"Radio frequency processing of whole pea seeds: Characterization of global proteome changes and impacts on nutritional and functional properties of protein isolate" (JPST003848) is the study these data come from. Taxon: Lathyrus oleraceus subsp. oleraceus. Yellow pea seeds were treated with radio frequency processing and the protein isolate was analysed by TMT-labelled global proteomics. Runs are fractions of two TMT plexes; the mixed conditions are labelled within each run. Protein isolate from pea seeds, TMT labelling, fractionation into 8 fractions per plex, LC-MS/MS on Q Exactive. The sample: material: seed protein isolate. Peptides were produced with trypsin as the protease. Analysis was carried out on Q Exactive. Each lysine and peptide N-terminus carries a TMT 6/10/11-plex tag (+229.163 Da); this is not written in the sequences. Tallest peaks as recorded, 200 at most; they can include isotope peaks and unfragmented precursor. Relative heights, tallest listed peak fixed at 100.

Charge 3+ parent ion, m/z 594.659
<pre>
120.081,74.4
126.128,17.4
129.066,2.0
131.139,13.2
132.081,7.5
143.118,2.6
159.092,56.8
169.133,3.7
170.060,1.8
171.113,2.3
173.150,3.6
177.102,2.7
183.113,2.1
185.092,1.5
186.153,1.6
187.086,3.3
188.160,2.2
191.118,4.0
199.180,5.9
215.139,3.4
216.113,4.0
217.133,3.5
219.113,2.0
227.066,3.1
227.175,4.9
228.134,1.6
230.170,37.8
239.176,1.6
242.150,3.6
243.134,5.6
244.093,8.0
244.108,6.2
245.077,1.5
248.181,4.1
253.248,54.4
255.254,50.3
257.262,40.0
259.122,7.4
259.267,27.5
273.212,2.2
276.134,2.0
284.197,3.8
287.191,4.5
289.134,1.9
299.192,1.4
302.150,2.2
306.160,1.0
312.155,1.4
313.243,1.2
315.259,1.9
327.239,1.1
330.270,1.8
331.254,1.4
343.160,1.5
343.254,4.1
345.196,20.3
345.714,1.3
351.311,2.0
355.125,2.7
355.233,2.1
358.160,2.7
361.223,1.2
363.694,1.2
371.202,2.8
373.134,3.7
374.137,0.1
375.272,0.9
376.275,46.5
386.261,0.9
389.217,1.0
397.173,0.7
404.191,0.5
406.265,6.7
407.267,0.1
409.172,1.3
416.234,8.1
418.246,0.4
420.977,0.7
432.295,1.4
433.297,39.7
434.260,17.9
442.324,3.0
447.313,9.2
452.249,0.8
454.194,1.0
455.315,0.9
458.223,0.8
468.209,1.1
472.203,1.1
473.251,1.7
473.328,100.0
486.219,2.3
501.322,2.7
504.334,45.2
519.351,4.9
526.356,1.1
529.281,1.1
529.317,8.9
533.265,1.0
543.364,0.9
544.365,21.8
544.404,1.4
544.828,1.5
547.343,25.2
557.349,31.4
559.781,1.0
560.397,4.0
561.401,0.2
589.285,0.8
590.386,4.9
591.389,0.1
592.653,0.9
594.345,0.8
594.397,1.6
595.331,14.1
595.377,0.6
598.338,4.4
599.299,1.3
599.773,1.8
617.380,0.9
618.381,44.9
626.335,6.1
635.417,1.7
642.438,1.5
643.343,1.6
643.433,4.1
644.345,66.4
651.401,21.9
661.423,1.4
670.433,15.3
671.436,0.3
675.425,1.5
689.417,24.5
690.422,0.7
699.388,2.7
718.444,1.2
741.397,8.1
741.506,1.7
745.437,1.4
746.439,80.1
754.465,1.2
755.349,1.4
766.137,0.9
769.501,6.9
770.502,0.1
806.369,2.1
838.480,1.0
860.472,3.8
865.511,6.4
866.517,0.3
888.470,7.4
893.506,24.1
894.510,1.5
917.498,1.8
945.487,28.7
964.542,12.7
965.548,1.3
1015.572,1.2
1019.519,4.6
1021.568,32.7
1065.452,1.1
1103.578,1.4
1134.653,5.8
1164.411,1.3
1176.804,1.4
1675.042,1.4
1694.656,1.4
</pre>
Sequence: N[Deamidated]ALDPFGWFAGK
Posterior probability: 99%
PTMs: deamidation on N1; Explained intensity: 36%; Bond coverage: 11 of 11; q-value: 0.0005; Order not shown by the fragments: none
Annotated peaks: 120.081 = F immonium, 126.128 = reporter ion, 131.139 = reporter ion, 159.092 = W immonium, 230.170 = intact tag, 276.134 = int(FAG), 302.150 = int(PFG), 345.196 = b1+, 376.275 = y1+, 416.234 = b2+, 433.297 = y2+, 501.322 = a3+, 504.334 = y3+, 529.317 = b3+, 626.335 = b4-H2O+, 644.345 = b4+, 651.401 = y4+, 741.397 = b5+, 860.472 = a6+, 888.470 = b6+, 917.498 = a7+, 945.487 = b7+